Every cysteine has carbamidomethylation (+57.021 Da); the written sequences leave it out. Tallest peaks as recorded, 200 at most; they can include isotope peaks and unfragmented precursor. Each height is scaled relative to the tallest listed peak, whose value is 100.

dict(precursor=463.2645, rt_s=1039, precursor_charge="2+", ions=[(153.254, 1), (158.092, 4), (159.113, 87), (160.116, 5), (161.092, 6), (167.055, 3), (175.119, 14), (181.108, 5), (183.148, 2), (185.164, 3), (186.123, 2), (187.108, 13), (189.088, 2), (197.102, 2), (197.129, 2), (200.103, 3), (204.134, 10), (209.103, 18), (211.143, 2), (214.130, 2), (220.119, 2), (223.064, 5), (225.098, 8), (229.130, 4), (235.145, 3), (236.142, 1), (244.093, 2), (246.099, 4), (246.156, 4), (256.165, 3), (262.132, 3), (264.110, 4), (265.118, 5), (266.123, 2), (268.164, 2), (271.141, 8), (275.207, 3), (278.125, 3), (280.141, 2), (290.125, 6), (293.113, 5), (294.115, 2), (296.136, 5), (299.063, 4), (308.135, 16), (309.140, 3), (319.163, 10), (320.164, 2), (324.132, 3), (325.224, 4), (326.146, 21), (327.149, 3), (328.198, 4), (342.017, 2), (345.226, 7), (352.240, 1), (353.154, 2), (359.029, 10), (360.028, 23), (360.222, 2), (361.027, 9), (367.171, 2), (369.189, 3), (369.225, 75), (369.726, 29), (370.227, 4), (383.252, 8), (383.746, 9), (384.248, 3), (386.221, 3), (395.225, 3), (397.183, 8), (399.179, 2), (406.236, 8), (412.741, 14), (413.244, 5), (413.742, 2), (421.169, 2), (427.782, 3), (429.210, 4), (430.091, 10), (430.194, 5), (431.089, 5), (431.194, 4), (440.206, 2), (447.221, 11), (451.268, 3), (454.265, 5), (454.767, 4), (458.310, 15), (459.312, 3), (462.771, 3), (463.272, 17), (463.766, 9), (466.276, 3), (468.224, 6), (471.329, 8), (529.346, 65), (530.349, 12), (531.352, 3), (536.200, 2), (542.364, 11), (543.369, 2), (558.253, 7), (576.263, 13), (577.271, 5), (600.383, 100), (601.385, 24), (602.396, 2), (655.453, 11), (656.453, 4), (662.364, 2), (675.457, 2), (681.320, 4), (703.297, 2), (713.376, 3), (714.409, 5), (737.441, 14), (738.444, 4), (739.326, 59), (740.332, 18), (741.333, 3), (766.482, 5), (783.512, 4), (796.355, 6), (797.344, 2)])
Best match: TSHAAIVAR (99%)
PTMs: none
Calculated monoisotopic mass: 924.5141 Da
Share of listed intensity explained: 48%
Backbone bonds with an ion: 8 of 8
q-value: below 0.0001
Source protein: Phosphoenolpyruvate synthase (ppsA, O67899)
Protein's organism: Aquifex aeolicus
Observed mass: 924.514 Da
Order taken from the database: none
Ions assigned: y1 = 175.119 | y2 = 246.156 | y3 = 345.226 | y4 = 458.310 | y5 = 529.346 | y6 = 600.383 | y7 = 737.441 | y7^2+ = 369.225 | y8^2+ = 412.741 | b2 = 189.088 | b3 = 326.146 | b4 = 397.183 | b5 = 468.224 | y1-NH3 = 158.092 | y2-NH3 = 229.130 | y3-NH3 = 328.198 | b3-H2O = 308.135 | b7-H2O = 662.364 | a2 = 161.092 | a4 = 369.189 | int HA-CO = 181.108 | int SH-CO = 197.102 | int HA = 209.103 | int SH = 225.098 | int AAI = 256.165 | int SHA-H2O = 278.125 | int HAA = 280.141 | int SHA = 296.136 | int SHAA = 367.171 | b3-H2O isotope = 309.140 | b3 isotope = 327.149 | y7^2+ isotope = 369.726 | y7^2+ 2nd isotope = 370.227 | y8^2+ isotope = 413.244 | y8^2+ 2nd isotope = 413.742 | y4 isotope = 459.312 | y5 isotope = 530.349 | y5 2nd isotope = 531.352 | y6 isotope = 601.385 | y7 isotope = 738.444

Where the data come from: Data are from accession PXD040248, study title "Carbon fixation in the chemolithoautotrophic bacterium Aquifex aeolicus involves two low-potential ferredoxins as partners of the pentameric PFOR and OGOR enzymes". Organism: Aquifex aeolicus. Sample details: strain: VF5; material: cells; medium: SME mineral medium with thiosulfate under H2/CO2; time: late exponential phase; extract: total protein extract (5% SDS), S-Trap digestion. Digestion was done with trypsin. Recorded with HCD fragmentation (instrument: Q Exactive).